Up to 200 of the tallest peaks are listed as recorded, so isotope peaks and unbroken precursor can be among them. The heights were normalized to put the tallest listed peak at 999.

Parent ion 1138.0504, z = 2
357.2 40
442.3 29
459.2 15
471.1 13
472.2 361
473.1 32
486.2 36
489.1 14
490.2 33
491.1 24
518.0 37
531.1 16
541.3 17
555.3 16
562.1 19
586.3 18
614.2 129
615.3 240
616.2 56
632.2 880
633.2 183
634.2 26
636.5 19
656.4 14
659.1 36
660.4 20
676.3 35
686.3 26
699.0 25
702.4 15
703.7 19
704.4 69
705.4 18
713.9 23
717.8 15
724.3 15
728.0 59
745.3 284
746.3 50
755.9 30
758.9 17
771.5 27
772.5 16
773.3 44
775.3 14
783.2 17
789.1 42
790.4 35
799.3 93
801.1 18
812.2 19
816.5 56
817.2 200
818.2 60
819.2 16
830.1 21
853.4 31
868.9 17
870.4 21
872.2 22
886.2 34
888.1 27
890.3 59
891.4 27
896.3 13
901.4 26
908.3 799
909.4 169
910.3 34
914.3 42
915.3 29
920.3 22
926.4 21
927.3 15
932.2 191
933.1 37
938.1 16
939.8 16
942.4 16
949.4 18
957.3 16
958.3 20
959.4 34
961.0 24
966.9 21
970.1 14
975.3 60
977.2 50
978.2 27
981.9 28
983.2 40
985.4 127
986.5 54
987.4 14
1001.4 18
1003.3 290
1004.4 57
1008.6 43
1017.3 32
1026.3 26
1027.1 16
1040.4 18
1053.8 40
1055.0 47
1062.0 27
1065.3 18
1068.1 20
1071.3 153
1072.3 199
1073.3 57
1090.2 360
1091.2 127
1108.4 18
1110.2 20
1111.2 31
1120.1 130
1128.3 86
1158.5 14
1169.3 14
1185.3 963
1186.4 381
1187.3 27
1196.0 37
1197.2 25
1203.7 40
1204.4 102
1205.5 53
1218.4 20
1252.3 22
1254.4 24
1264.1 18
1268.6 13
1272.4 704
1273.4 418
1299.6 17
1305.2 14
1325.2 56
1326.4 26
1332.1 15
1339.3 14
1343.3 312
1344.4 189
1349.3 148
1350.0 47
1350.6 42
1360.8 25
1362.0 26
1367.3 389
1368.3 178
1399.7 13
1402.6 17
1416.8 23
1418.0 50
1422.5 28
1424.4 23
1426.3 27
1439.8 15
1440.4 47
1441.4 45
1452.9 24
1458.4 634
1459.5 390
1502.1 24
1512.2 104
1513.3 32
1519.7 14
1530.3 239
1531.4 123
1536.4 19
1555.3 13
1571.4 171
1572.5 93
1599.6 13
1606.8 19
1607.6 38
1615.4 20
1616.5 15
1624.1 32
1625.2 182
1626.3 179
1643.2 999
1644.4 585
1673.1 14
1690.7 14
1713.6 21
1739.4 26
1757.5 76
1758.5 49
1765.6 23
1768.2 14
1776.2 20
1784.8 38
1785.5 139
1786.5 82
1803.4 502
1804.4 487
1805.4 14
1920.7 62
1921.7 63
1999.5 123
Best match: AGILYDAIDASGGYYIC(+57.02)PVEK
Certainty: 0.99
Runners-up: none close
Modifications: carbamidomethylation on C17 | Theoretical neutral mass: 2274.0878 Da | Matched intensity: 68% | Cleavages seen: 13 of 20 | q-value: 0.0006 | From protein: Phosphoserine aminotransferase (OJ1134F05.4, A3AEA3) | Protein positions: 335-355 | Organism: Oryza sativa | Observed mass: 2274.086 Da | Residues whose order the peaks leave open: A1-L4, D6-A7, P18-K21
Assignments: [(1185.3, "y10"), (632.2, "y5"), (908.3, "y7"), (1272.4, "y11"), (1458.4, "y13"), (1803.4, "b17"), (1804.4, "b17 isotope"), (1273.4, "y11 isotope"), (1459.5, "y13 isotope"), (1367.3, "b14"), (1186.4, "y10 isotope"), (472.2, "y4"), (1090.2, "b11"), (1343.3, "y12"), (1003.3, "b10"), (745.3, "y6"), (615.3, "b6-H2O"), (1530.3, "b15"), (817.2, "b8"), (1072.3, "b11-H2O"), (932.2, "b9"), (1344.4, "y12 isotope"), (1368.3, "b14 isotope"), (1571.4, "y14"), (909.4, "y7 isotope"), (1071.3, "y8"), (1349.3, "b14-H2O"), (1785.5, "b17-H2O"), (614.2, "y5-H2O"), (985.4, "b10-H2O"), (1091.2, "b11 isotope"), (1531.4, "b15 isotope"), (1204.4, "b13"), (799.3, "b8-H2O"), (1572.5, "y14 isotope"), (1128.3, "y9"), (1786.5, "b17-H2O isotope"), (1757.5, "y16"), (1921.7, "y17 isotope"), (1920.7, "y17"), (818.2, "b8 isotope"), (890.3, "y7-H2O"), (1004.4, "b10 isotope"), (1073.3, "b11-H2O isotope"), (616.2, "b6-H2O isotope"), (986.5, "b10-H2O isotope"), (1205.5, "b13 isotope"), (746.3, "y6 isotope"), (1758.5, "y16 isotope"), (1440.4, "y13-H2O"), (914.3, "b9-H2O"), (518.0, "b5"), (933.1, "b9 isotope"), (676.3, "a7"), (490.2, "a5"), (473.1, "y4 isotope"), (915.3, "b9-H2O isotope"), (891.4, "y7-H2O isotope"), (1254.4, "y11-H2O")]

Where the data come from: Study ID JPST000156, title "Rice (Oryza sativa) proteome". The sample was prepared from Oryza sativa. Conditions of this sample: material: undifferentiated cultured cells; extract: tryptic digest. Proteolytic enzyme: trypsin. The spectra were recorded on LTQ Orbitrap. Fragments were measured at unit resolution, so match them within 0.5 m/z.